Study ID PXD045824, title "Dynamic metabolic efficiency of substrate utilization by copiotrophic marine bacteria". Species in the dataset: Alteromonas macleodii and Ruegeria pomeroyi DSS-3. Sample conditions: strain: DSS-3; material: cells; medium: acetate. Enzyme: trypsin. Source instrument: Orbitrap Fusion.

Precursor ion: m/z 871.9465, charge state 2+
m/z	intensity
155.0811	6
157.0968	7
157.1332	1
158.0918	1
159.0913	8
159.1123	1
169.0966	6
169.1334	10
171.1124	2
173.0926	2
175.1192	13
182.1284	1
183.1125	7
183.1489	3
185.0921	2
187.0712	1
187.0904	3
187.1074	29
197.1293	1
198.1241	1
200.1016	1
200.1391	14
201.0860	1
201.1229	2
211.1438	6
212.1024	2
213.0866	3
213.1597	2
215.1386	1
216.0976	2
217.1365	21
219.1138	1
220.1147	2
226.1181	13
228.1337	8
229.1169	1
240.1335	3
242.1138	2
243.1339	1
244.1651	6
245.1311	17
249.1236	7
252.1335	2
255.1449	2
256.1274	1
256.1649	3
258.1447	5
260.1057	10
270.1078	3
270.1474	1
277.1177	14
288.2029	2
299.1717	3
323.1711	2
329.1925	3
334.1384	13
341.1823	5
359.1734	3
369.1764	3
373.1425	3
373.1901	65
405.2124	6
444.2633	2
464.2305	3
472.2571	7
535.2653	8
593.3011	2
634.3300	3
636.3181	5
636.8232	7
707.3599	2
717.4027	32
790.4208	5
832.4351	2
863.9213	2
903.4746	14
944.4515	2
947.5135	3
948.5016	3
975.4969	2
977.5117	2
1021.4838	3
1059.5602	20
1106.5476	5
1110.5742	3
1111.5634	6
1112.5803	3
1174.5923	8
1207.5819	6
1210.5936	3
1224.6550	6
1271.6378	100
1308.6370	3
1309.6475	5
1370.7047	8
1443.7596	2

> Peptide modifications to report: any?
Nope.

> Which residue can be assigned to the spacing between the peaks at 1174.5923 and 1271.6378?
The two peaks differ by 97.0455; this matches proline (P), residue mass 97.0528.

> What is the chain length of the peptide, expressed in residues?
It contains 17 residues.

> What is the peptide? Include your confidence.
LMQVPDGVADGFALGPR
Certainty: high

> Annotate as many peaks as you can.
155.0811,internal GP
157.0968,internal GV
158.0918,y1-NH3
169.1334,internal VP-CO
171.1124,internal VA
175.1192,y1
185.0921,internal PD-CO
187.0712,internal AD
197.1293,internal VP
200.1391,internal QV-CO
213.0866,internal PD
217.1365,a2
219.1138,internal FA
228.1337,internal QV
245.1311,b2
255.1449,y2-NH3
260.1057,internal MQ
270.1078,internal PDG
329.1925,y3
359.1734,internal MQV
369.1764,internal VPDG
373.1901,b3
444.2633,a4
472.2571,b4
636.3181,y13(2+)
636.8232,y13(2+)+i
717.4027,y7
832.4351,y8
903.4746,y9
1059.5602,y11
1174.5923,y12
1271.6378,y13
1370.7047,y14

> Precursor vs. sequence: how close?
theoretical_mz=871.9483; error=-2.1 ppm.

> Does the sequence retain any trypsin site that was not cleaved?
Count: 0.

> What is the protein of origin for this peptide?
ABC transporter, permease protein (SPO0433, Q5LWA9, Ruegeria pomeroyi), residues 171 to 187.